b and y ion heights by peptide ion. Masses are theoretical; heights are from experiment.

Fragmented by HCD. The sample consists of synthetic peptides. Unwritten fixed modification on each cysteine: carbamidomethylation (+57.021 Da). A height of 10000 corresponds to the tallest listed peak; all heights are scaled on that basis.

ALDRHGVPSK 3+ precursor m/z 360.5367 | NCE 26
147.11;2400(y1) 166.10;700(y3++) 185.13;1000(b2) 234.14;2400(y2) 297.16;1500(b5++)
300.16;200(b3) 312.68;400(y6++) 325.67;5298(b6++) 331.20;10000(y3) 375.21;4199(b7++)
390.73;1700(y7++) 423.73;400(b8++) 430.27;400(y4) 448.24;9102(y8++) 456.26;500(b4)
467.25;900(b9++) 487.29;1100(y5) 504.78;4900(y9++) 593.32;500(b5) 624.35;200(y6)
650.34;2600(b6) 749.41;4600(b7)

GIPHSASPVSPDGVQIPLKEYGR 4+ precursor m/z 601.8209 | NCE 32
171.11;200(b2) 175.12;100(y1) 232.14;200(y2) 326.67;100(y5++) 374.19;2700(b8++)
395.20;1200(y3) 405.22;300(b4) 423.73;400(b9++) 431.74;1300(y7++) 467.24;500(b10++)
488.28;400(y8++) 491.27;7798(y13+++) 492.26;700(b5) 520.28;1300(y14+++) 524.25;1100(y4)
552.31;800(y9++) 563.29;600(b6) 601.85;500(y10++) 630.36;3799(y11++) 650.33;3601(b7)
651.33;1000(b14++) 652.34;1200(y5) 687.87;4600(y12++) 736.40;6899(y13++) 747.38;200(b8)
765.43;700(y6) 771.90;200(b16++) 779.91;3799(y14++) 820.43;400(b17++) 829.45;200(y15++)
846.45;2400(b9) 862.48;10000(y7) 877.98;100(y16++) 933.48;1700(b10) 975.56;1801(y8)
1103.62;1600(y9) 1259.71;200(y11)

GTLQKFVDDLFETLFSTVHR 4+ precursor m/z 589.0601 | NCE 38
159.08;1100(b2) 175.12;4800(y1) 300.17;300(y5++) 312.18;1300(y2) 373.70;900(y6++)
400.22;300(b4) 411.25;1600(y3) 430.24;300(y7++) 512.29;2900(y4) 545.29;300(y9++)
599.33;9502(y5) 675.38;1200(b6) 746.39;10000(y6) 774.45;400(b7) 859.48;2400(y7)
960.53;3401(y8) 1004.50;1400(b9) 1089.57;1000(y9) 1117.59;500(b10) 1236.64;400(y10)

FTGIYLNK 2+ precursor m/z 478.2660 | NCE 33
147.11;3201(y1) 249.12;3000(b2) 261.16;6699(y2) 306.14;500(b3) 374.24;4600(y3)
537.30;6001(y4) 650.39;1100(y5) 707.41;10000(y6) 808.46;5200(y7)

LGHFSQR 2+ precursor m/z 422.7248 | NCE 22
171.11;200(b2) 175.12;200(y1) 303.18;100(y2) 308.17;1600(b3) 337.67;10000(y5++)
366.18;3899(y6++) 390.21;1400(y3) 455.24;300(b4) 537.28;3101(y4) 674.34;400(y5)
731.36;500(y6)

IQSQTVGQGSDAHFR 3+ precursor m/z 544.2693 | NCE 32
175.12;1500(y1) 230.13;300(y3++) 242.15;6802(b2) 265.65;900(y4++) 322.19;2400(y2)
323.16;200(y5++) 329.18;1100(b3) 366.67;600(y6++) 395.19;1500(y7++) 457.24;300(b4)
459.25;1801(y3) 487.73;4399(y9++) 530.28;3601(y4) 537.26;1899(y10++) 558.29;700(b5)
587.78;2100(y11++) 645.31;1700(y5) 651.81;300(y12++) 657.36;300(b6) 695.33;2700(y13++)
732.34;1899(y6) 759.36;400(y14++) 789.36;7798(y7) 917.42;1500(y8) 974.44;10000(y9)
1073.51;2200(y10) 1174.56;2000(y11)

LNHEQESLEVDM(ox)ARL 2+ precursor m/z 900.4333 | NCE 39
288.20;769(y2) 359.24;2820(y3) 365.19;10000(b3) 476.23;769(b8++) 494.24;3718(b4)
506.28;1923(y4) 621.30;897(y5) 622.29;1410(b5) 720.37;1025(y6) 751.34;897(b6)
838.37;769(b7) 849.41;641(y7) 951.45;513(b8) 962.50;385(y8) 1049.53;1410(y9)
1178.57;897(y10) 1179.56;513(b10) 1306.63;769(y11) 1435.67;385(y12)

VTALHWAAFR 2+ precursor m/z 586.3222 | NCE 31
175.12;1400(y1) 201.12;1500(b2) 272.16;1200(b3) 322.19;1100(y2) 385.24;300(b4)
393.22;1000(y3) 394.20;6699(y6++) 450.75;1801(y7++) 464.26;3701(y4) 486.26;2600(y8++)
522.30;1200(b5) 536.79;4700(y9++) 650.34;10000(y5) 708.38;500(b6) 779.42;900(b7)
787.40;8901(y6) 850.46;300(b8) 900.48;2100(y7) 971.52;2800(y8) 1072.57;800(y9)

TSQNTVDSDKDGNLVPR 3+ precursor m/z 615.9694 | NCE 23
189.09;3101(b2) 272.17;1200(y2) 317.15;400(b3) 371.24;1000(y3) 431.19;900(b4)
449.76;400(y8++) 484.32;800(y4) 507.27;400(y9++) 532.24;800(b5) 550.79;1899(y10++)
596.26;600(b11++) 598.37;200(y5) 608.30;6401(y11++) 624.77;100(b12++) 631.30;500(b6)
655.39;700(y6) 657.84;5601(y12++) 681.79;400(b13++) 708.36;4600(y13++) 738.33;400(b14++)
746.33;300(b7) 765.38;10000(y14++) 770.42;700(y7) 787.87;100(b15++) 829.41;7500(y15++)
872.93;2000(y16++)

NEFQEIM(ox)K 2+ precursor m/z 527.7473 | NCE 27
147.11;1000(y1) 244.09;5000(b2) 294.15;1700(y2) 332.67;200(y5++) 391.16;1400(b3)
406.20;800(y6++) 407.23;1200(y3) 470.73;200(y7++) 519.22;500(b4) 536.27;2100(y4)
648.26;300(b5) 664.33;3301(y5) 811.40;10000(y6) 940.44;500(y7)